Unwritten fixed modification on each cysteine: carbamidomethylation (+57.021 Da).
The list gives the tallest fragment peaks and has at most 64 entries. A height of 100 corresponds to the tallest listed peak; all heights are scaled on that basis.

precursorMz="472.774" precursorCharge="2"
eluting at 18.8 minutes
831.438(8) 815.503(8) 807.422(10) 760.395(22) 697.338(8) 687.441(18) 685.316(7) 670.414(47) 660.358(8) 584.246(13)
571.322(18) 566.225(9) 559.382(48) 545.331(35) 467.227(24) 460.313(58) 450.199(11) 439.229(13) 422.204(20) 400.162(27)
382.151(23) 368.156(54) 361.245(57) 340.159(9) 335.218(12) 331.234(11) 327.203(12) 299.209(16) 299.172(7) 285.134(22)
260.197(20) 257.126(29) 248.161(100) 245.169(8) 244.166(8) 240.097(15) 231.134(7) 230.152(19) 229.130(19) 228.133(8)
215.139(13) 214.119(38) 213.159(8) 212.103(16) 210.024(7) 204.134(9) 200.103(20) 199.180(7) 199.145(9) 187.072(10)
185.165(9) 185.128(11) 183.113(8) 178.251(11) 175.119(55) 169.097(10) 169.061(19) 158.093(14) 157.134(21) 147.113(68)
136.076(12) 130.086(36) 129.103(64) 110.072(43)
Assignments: y1 at 147.113, y2 at 248.161, y3 at 361.245, y4 at 460.313, y5 at 559.382, y6 at 687.441, y8 at 815.503, b2 at 187.072, y1-H2O at 129.103, y1-NH3 at 130.086, y2-H2O at 230.152, y2-NH3 at 231.134, y6-NH3 at 670.414, y6-H2O^2 at 335.218, b2-H2O at 169.061, b3-H2O at 240.097, b4-H2O at 368.156, b5-H2O at 467.227, VI-CO internal at 185.165, VV internal at 199.145, AQ internal at 200.103, VI internal at 213.159, IT internal at 215.139, QV internal at 228.133, GAQ internal at 257.126, AQV internal at 299.172, QVV internal at 327.203
Match: EGAQVVITK (high)
PTMs: none; Elemental formula: C41H73N11O14; Bond coverage: 8 of 8; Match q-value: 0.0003; Observed mass: 943.533 Da; Residues the ladder does not order: none
Probably co-isolated: HFDPSLTK/2 at m/z 472.75, with b2 at 285.134, b3 at 400.162, y5 at 545.331, b5 at 584.246, y6 at 660.358, y7 at 807.422

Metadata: Species: Moorella thermoacetica ATCC 39073. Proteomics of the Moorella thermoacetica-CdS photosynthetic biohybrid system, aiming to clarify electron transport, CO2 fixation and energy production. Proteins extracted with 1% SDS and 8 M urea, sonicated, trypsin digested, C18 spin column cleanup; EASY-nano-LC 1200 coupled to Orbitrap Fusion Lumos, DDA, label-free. Recorded for this sample: strain: ATCC 39073. Proteins were subjected to digestion with trypsin. Which instrument and fragmentation? Orbitrap Fusion Lumos and HCD.